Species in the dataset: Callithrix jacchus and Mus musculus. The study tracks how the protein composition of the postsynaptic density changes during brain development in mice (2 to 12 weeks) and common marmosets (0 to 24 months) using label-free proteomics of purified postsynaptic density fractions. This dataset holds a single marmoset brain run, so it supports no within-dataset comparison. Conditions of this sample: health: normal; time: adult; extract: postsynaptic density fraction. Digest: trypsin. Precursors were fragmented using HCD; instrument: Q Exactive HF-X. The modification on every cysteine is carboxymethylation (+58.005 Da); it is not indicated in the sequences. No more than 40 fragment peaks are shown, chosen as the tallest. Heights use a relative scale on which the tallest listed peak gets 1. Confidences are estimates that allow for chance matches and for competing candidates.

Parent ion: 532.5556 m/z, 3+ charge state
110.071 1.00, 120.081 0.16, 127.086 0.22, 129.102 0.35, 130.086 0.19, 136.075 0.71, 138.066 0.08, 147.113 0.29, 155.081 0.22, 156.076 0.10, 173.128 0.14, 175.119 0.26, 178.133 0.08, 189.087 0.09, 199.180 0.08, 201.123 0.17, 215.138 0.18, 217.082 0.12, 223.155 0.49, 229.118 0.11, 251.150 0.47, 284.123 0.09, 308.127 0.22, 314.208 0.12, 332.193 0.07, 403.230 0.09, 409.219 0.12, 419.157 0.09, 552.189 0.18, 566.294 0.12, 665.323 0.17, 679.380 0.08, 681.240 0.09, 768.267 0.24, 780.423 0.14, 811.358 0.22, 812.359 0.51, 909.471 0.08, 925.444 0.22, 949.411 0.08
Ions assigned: immonium H = 110.071 | y1-H2O = 129.102 | y1-NH3 = 130.086 | immonium Y = 136.075 | y1 = 147.113 | a2 = 199.180 | y2 = 308.127 | y3-H2O = 419.157 | y4 = 552.189 | b6 = 665.323 | y5 = 681.240 | y6 = 768.267
Sequence: IIHEDGYSEDECK
Certainty: very high, 99%
Close rivals: nothing close
Formula: C66H98N16O28S; Error: -0.5 ppm; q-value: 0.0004; Stretches of unproven order: I1-G6, D10-E11
Looks chimeric with: GPETLYAGQK (2+), giving b2 = 155.081 | b3 = 284.123 | y3 = 332.193 | y4 = 403.230 | y5 = 566.294 | y6 = 679.380 | y7 = 780.423 | y8 = 909.471